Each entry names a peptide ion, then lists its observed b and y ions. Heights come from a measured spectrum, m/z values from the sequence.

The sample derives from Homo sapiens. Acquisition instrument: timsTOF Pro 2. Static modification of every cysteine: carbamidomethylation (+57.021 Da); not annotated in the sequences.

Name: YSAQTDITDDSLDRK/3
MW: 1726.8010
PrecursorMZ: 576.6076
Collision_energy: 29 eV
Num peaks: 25
251.10 8 b2
303.21 21 y2
367.20 18 y6++
418.24 8 y3
450.20 23 b4
475.23 11 y8++
531.32 20 y4
531.77 24 y9++
589.29 28 y10++
618.36 24 y5
639.81 56 y11++
666.27 32 b6
703.84 60 y12++
733.38 23 y6
739.36 100 y13++
779.36 12 b7
782.88 45 y14++
848.41 12 y7
880.40 10 b8
949.46 42 y8
995.43 13 b9
1062.54 19 y9
1177.57 21 y10
1278.62 12 y11
1406.68 9 y12

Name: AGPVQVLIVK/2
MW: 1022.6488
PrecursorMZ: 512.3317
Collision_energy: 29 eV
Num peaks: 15
226.12 10 b3
246.18 6 y2
325.19 15 b4
359.27 9 y3
453.25 10 b5
472.35 9 y4
552.31 6 b6
571.42 29 y5
665.40 4 b7
699.48 100 y6
778.48 15 b8
798.54 18 y7
877.55 8 b9
895.60 18 y8
952.62 2 y9

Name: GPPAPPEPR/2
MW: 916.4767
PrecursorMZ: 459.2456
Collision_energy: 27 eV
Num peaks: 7
272.17 69 y2
323.17 23 b4
595.32 48 y5
646.32 58 b7
666.36 69 y6
743.37 19 b8
763.41 100 y7

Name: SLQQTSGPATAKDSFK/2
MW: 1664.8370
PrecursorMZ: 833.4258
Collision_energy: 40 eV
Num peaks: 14
457.24 61 b4
496.24 100 y4
624.34 31 y5
695.37 53 y6
796.42 50 y7
870.43 31 b9
964.51 69 y9
971.48 39 b10
1021.53 76 y10
1108.56 71 y11
1170.61 59 b12
1209.61 99 y12
1285.64 33 b13
1519.74 54 b15